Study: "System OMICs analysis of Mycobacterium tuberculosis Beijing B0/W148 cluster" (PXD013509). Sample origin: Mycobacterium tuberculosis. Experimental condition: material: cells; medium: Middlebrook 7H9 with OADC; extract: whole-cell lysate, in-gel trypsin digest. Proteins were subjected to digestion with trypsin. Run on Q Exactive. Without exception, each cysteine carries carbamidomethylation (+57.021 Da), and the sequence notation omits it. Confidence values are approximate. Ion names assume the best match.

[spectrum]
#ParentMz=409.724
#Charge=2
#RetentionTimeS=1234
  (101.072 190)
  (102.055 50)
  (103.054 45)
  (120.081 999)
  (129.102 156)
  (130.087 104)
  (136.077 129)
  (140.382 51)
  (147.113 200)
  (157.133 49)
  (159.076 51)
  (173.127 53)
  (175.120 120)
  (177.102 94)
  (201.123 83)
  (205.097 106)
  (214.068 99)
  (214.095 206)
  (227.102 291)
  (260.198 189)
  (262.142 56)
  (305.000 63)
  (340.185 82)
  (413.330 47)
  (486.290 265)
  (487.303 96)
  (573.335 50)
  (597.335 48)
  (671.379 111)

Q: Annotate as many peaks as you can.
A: {"y1 +K": 147.11, "y2 +I": 260.20, "y4 +PE": 486.29, "y6 +GQ": 671.38, "b2 +FG": 205.10, "y1-18": 129.10, "y1-17": 130.09, "y5-17": 597.34, "a2": 177.10, "int. PE": 227.10, "int. PEI": 340.19, "immonium Q": 101.07, "immonium E": 102.06, "immonium F": 120.08}

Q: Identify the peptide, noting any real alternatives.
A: FGQPEIK, almost certain

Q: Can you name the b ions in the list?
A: b2.

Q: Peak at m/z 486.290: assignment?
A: The peak at m/z 486.290 belongs to y4, i.e. the last 4 residues (PEIK), charge 1+.

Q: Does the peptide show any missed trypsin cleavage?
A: Zero.